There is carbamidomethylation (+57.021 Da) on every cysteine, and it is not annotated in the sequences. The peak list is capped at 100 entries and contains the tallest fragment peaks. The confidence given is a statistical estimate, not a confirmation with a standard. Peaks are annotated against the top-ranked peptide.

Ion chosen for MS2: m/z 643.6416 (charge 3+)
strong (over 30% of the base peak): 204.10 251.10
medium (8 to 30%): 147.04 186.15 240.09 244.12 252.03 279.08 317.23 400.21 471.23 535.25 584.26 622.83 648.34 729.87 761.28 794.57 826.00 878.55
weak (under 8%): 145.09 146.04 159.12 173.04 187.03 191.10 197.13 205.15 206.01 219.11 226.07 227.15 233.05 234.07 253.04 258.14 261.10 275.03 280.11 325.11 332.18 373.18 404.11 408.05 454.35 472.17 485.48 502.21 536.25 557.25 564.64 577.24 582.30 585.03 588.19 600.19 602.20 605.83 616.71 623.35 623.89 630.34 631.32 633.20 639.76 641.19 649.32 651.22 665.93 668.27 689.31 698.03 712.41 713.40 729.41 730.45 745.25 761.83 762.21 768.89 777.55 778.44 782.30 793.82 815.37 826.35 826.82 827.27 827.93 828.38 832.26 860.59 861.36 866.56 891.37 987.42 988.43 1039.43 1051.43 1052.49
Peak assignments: 147.04 [y1 +K]; 204.10 [y2 +G]; 317.23 [y3 +L]; 535.25 [y5 +AM(ox)]; 648.34 [y6 +L]; 891.37 [y8 +NE]; 1051.43 [y9 +C]; 639.76 [y11++ +KV]; 826.00 [y14++ +EKD]; 279.08 [b2 +DY]; 408.05 [b3 +E]; 651.22 [b5 +KD]; 186.15 [y2-H2O]; 261.10 [b2-H2O]; 251.10 [a2]; 761.28 [b6-H2O or y13++]
ID: DYEKDKVCNELAM(ox)LGK (near certain)
Calculated mass: 1927.9019 Da; Precursor mass error: +0.5 ppm; Matched intensity: 38%; Protein's organism: Mus musculus; Measured neutral mass: 1927.903 Da; Order taken from the database: D1-Y2, K4-D5, K6-V7, N9-E10, A12-M13

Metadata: The sample under study is from Mus musculus. Protease: trypsin. Fragments were measured at unit resolution, so match them within 0.5 m/z.